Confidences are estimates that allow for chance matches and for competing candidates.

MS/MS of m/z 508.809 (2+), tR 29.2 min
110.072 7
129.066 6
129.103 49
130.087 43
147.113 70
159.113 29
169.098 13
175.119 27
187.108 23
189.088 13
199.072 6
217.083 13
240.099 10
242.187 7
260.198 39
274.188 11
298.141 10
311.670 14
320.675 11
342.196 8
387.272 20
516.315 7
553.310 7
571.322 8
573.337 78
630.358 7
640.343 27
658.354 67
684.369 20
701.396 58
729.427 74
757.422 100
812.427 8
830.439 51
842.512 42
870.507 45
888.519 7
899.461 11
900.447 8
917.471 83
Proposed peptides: {"RELATSVLK": "99%"}
Share of listed intensity explained: 53%; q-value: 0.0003; From protein: protein-ribulosamine 3-kinase (fn3krp, A8KBX3); Position in protein: 7-15; Taxon: Danio rerio; Observed mass: 1015.603 Da; Order taken from the database: R1-T5
Peak assignments:
  147.113 y1
  260.198 y2
  571.322 b5
  658.354 b6
  757.422 b7
  870.507 b8
  129.103 y1-H2O
  130.087 y1-NH3
  242.187 y2-H2O
  553.310 b5-H2O
  640.343 b6-H2O
  320.675 b6-H2O++
  630.358 a6
  729.427 a7
  842.512 a8
  189.088 int TS
Further peaks fit a co-eluting peptide: VSEQGELVR, charge 2, m/z 508.77; its peaks: y1 175.119, b2 187.108, y2 274.188, y3 387.272, y4 516.315, y5 573.337, y6 701.396, y7 830.439, y8 917.471

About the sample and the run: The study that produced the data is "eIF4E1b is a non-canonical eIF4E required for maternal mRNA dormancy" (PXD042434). Taxonomy: Danio rerio. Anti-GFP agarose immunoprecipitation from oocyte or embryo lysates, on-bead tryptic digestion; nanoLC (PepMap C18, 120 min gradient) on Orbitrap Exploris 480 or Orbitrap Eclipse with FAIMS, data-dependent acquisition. Proteolysis: trypsin. Fragmentation mode: HCD.